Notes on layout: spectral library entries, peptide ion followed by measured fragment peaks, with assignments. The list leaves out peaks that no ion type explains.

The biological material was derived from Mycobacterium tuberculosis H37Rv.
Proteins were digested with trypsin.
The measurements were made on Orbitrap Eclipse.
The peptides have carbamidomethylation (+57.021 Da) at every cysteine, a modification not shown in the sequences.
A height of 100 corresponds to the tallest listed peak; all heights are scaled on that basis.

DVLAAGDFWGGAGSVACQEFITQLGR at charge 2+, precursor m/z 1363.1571
pico 175.12 intens. 19 [y1]; pico 187.11 intens. 26 [a2]; pico 215.10 intens. 23 [b2]; pico 232.14 intens. 55 [y2]; pico 315.13 intens. 19 [internal AAGD]; pico 328.19 intens. 66 [b3]; pico 345.22 intens. 56 [y3]; pico 399.22 intens. 56 [b4]
pico 470.27 intens. 17 [b5]; pico 473.28 intens. 37 [y4]; pico 574.33 intens. 100 [y5]; pico 642.32 intens. 21 [b7]; pico 687.41 intens. 43 [y6]; pico 789.38 intens. 16 [b8]; pico 834.49 intens. 44 [y7]; pico 963.54 intens. 16 [y8]
pico 975.45 intens. 18 [b9]; pico 1032.49 intens. 18 [b10]; pico 1089.50 intens. 15 [b11]; pico 1091.58 intens. 22 [y9]; pico 1251.62 intens. 41 [y10]; pico 1322.65 intens. 82 [y11]; pico 1565.77 intens. 30 [y14]; pico 1750.85 intens. 17 [y17]
Confidence in the match: secure, 99%

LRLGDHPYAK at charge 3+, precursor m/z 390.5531
pico 110.07 intens. 53 [imm H]; pico 129.10 intens. 47 [y1-H2O]; pico 130.09 intens. 18 [y1-NH3]; pico 136.08 intens. 41 [imm Y]; pico 147.11 intens. 21 [y1]; pico 218.15 intens. 23 [y2]; pico 233.13 intens. 40 [internal PY-CO]; pico 239.64 intens. 16 [y4 2+]
pico 253.17 intens. 16 [b2-NH3]; pico 261.12 intens. 23 [internal PY]; pico 332.16 intens. 11 [internal PYA]; pico 346.69 intens. 15 [b6 2+]; pico 381.21 intens. 32 [y3]; pico 478.27 intens. 15 [y4]; pico 555.33 intens. 100 [b5]; pico 674.38 intens. 13 [b6-H2O]
pico 692.39 intens. 53 [b6]
Confidence in the match: secure, 99%